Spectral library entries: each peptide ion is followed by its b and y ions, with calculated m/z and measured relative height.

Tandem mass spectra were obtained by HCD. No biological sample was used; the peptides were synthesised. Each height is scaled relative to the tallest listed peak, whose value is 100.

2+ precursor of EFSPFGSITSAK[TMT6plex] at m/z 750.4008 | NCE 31
277.1183 : 3 "b2" / 364.1503 : 3 "b3" / 376.2757 : 32 "y1" / 447.3128 : 25 "y2" / 534.3448 : 37 "y3" /
568.8293 : 57 "y9^2+" / 612.3453 : 26 "y10^2+" / 635.3926 : 100 "y4" / 665.2930 : 3 "b6" / 748.4766 : 33 "y5" /
835.5087 : 24 "y6" / 892.5301 : 45 "y7" / 1039.5985 : 15 "y8" / 1136.6512 : 18 "y9"

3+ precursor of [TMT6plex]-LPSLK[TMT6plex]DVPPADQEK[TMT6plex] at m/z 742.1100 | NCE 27
343.2543 : 45 "b1" / 376.2757 : 10 "y1" / 458.7505 : 4 "y6^2+" / 499.3441 : 7 "b5^2+" / 505.3183 : 3 "y2" /
507.2769 : 70 "y7^2+" / 556.8576 : 100 "b6^2+" / 606.3918 : 99 "b7^2+" / 633.3769 : 22 "y3" / 640.4232 : 1 "b4" /
654.9182 : 16 "b8^2+" / 703.4446 : 1 "b9^2+" / 738.9631 : 6 "b10^2+" / 748.4039 : 6 "y4" / 792.9535 : 3 "y10^2+" /
796.4766 : 28 "b11^2+" / 819.4410 : 3 "y5" / 849.4955 : 2 "y11^2+" / 860.5059 : 1 "b12^2+" / 916.4937 : 10 "y6" /
925.0272 : 4 "b13^2+" / 941.5380 : 43 "y13^2+" / 1013.5465 : 33 "y7" / 1112.6149 : 14 "y8" / 1211.7764 : 10 "b7"

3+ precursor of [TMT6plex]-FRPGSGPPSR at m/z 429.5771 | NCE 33
175.1190 : 43 "y1" / 228.6319 : 16 "y4^2+" / 257.1426 : 3 "y5^2+" / 262.1510 : 2 "y2" / 267.1735 : 26 "b2^2+" /
344.2106 : 3 "b4^2+" / 359.2037 : 26 "y3" / 377.2386 : 6 "b1" / 377.6957 : 8 "y8^2+" / 387.7266 : 6 "b5^2+" /
416.2374 : 100 "b6^2+" / 455.7463 : 5 "y9^2+" / 456.2565 : 29 "y4" / 464.7637 : 25 "b7^2+" / 513.2780 : 29 "y5" /
533.3397 : 2 "b2" / 556.8062 : 43 "b9^2+" / 600.3100 : 12 "y6" / 657.3315 : 8 "y7" / 754.3842 : 17 "y8" /
831.4675 : 2 "b6"

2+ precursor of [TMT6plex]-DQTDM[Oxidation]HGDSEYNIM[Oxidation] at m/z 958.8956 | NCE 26
166.0532 : 5 "y1" / 279.1373 : 10 "y2" / 345.1971 : 5 "b1" / 393.1802 : 10 "y3" / 556.2436 : 7 "y4" /
681.2775 : 12 "b10^2+" / 689.3303 : 14 "b4" / 762.8091 : 24 "b11^2+" / 772.3182 : 5 "y6" / 819.8306 : 100 "b12^2+" /
836.3657 : 5 "b5" / 876.3726 : 90 "b13^2+" / 973.4247 : 7 "b6" / 1081.4255 : 5 "y9" / 1145.4730 : 5 "b8" /
1228.4609 : 5 "y10"

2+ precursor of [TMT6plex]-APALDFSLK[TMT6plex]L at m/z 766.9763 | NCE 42
301.2073 : 100 "b1" / 398.2601 : 9 "b2" / 469.2972 : 21 "b3" / 489.3598 : 46 "y2" / 582.3813 : 11 "b4" /
602.4438 : 18 "y3" / 616.8762 : 1 "y9^2+" / 689.4759 : 21 "y4" / 697.4082 : 44 "b5" / 701.4290 : 4 "b9^2+" /
836.5443 : 35 "y5" / 844.4766 : 9 "b6" / 931.5087 : 13 "b7" / 951.5712 : 16 "y6" / 1044.5928 : 4 "b8" /
1064.6553 : 8 "y7" / 1135.6924 : 6 "y8" / 1232.7452 : 22 "y9"

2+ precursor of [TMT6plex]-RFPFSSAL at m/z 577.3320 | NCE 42
132.1019 : 100 "y1" / 203.1390 : 77 "y2" / 290.1711 : 5 "y3" / 377.2031 : 4 "y4" / 386.2713 : 72 "b1" /
389.2341 : 40 "b4^2+" / 432.7501 : 73 "b5^2+" / 476.2661 : 95 "b6^2+" / 511.7847 : 34 "b7^2+" / 533.3397 : 16 "b2" /
621.3243 : 13 "y6" / 630.3925 : 4 "b3" / 768.3926 : 7 "y7" / 777.4609 : 9 "b4" / 864.4929 : 11 "b5" /
951.5250 : 17 "b6" / 1022.5621 : 3 "b7"

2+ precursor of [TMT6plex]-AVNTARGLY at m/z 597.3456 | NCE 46
182.0812 : 25 "y1" / 295.1652 : 6 "y2" / 301.2073 : 78 "b1" / 400.2757 : 66 "b2" / 421.7559 : 13 "b6^2+" /
450.2667 : 4 "b7^2+" / 506.8087 : 2 "b8^2+" / 508.2878 : 11 "y4" / 514.3187 : 100 "b3" / 579.3250 : 12 "y5" /
615.3663 : 86 "b4" / 680.3726 : 11 "y6" / 686.4034 : 38 "b5" / 794.4155 : 14 "y7" / 893.4839 : 14 "y8"

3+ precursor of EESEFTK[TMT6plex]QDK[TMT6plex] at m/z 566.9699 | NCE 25
259.0925 : 19 "b2" / 310.1843 : 4 "y3^2+" / 346.1245 : 4 "b3" / 376.2757 : 34 "y1" / 475.1671 : 5 "b4" /
488.8132 : 60 "y4^2+" / 491.3027 : 42 "y2" / 539.3370 : 100 "y5^2+" / 540.7742 : 6 "b7^2+" / 612.8713 : 78 "y6^2+" /
619.3613 : 84 "y3" / 622.2355 : 3 "b5" / 662.3170 : 2 "b9^2+" / 677.3926 : 21 "y7^2+" / 720.9086 : 94 "y8^2+" /
723.2832 : 2 "b6" / 785.4299 : 3 "y9^2+" / 1080.5410 : 2 "b7"

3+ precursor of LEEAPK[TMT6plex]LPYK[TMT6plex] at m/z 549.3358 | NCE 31
243.1339 : 38 "b2" / 318.6996 : 22 "y3^2+" / 372.1765 : 15 "b3" / 375.2416 : 1 "y4^2+" / 376.2757 : 29 "y1" /
443.2137 : 7 "b4" / 449.2658 : 7 "b6^2+" / 505.8078 : 5 "b7^2+" / 539.3391 : 15 "y2" / 540.2664 : 3 "b5" /
553.8705 : 8 "y5^2+" / 602.3969 : 100 "y6^2+" / 636.3918 : 90 "y3" / 637.9155 : 24 "y7^2+" / 702.4368 : 42 "y8^2+" /
749.4759 : 9 "y4" / 766.9581 : 14 "y9^2+" / 897.5243 : 4 "b6" / 1010.6083 : 4 "b7"

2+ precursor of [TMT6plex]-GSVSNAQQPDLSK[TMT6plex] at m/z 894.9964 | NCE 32
287.1917 : 6 "b1" / 374.2237 : 14 "b2" / 376.2757 : 23 "y1" / 463.3078 : 25 "y2" / 473.2921 : 23 "b3" /
560.3242 : 14 "b4" / 576.3918 : 61 "y3" / 674.3671 : 24 "b5" / 691.4188 : 4 "y4" / 745.4042 : 23 "b6" /
788.4716 : 100 "y5" / 873.4628 : 40 "b7" / 916.5301 : 18 "y6" / 1001.5214 : 65 "b8" / 1044.5887 : 13 "y7" /
1098.5741 : 1 "b9" / 1115.6259 : 12 "y8" / 1213.6011 : 36 "b10" / 1229.6687 : 7 "y9" / 1316.7008 : 15 "y10" /
1326.6851 : 8 "b11" / 1413.7172 : 7 "b12" / 1415.7692 : 3 "y11" / 1502.8011 : 3 "y12"

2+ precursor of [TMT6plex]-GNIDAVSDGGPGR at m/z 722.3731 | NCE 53
175.1190 : 48 "y1" / 232.1404 : 2 "y2" / 287.1917 : 42 "b1" / 329.1932 : 17 "y3" / 386.2146 : 10 "y4" /
401.2346 : 62 "b2" / 408.2039 : 3 "y9^2+" / 443.2361 : 79 "y5" / 514.3187 : 15 "b3" / 558.2631 : 3 "y6" /
629.3456 : 100 "b4" / 645.2951 : 2 "y7" / 700.3827 : 20 "b5" / 815.4006 : 4 "y9" / 1001.5101 : 2 "b8"

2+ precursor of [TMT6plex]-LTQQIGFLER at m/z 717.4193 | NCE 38
175.1190 : 100 "y1" / 304.1616 : 8 "y2" / 343.2543 : 57 "b1" / 417.2456 : 7 "y3" / 444.3019 : 25 "b2" /
564.3140 : 5 "y4" / 572.3605 : 27 "b3" / 621.3355 : 19 "y5" / 700.4191 : 53 "b4" / 734.4196 : 12 "y6" /
813.5032 : 15 "b5" / 862.4781 : 9 "y7" / 870.5247 : 30 "b6" / 990.5367 : 11 "y8" / 1017.5930 : 16 "b7" /
1091.5844 : 26 "y9" / 1130.6771 : 4 "b8" / 1259.7197 : 7 "b9"